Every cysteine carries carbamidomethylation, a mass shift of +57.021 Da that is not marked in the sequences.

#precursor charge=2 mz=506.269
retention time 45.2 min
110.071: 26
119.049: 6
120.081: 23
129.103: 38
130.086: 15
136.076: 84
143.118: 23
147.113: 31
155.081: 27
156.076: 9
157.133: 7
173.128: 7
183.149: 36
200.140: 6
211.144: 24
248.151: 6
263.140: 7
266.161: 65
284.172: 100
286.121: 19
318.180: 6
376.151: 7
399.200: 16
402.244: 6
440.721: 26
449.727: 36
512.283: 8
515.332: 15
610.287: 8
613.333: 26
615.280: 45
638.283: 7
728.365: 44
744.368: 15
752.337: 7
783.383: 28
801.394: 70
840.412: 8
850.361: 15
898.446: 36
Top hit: IPGMTLN[+0.9840]HK 0.99
Mods: deamidation on N7; Molecular formula: C44H74N12O13S; Share of listed intensity explained: 72%; Backbone bonds with an ion: 7 of 8; Source protein: Tubby-related protein 3 (TULP3, O75386); Location: 325-333; Precursor neutral mass: 1010.523 Da
Fragment assignments:
ion	m/z
y2	284.172
y7	801.394
y2-18	266.161
int. PGMTLN[+0.9840]	615.280
b7	728.365
y1-18	129.103
y8	898.446
a2	183.149
y8(2+)	449.727
y1	147.113
y7-18	783.383
int. PG	155.081
b6	613.333
imm H	110.071
y8-18(2+)	440.721
b2	211.144
int. PGM	286.121
y1-17	130.086
y6	744.368
y4	512.283

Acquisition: The sample comes from Homo sapiens. Peptide fragmentation: HCD.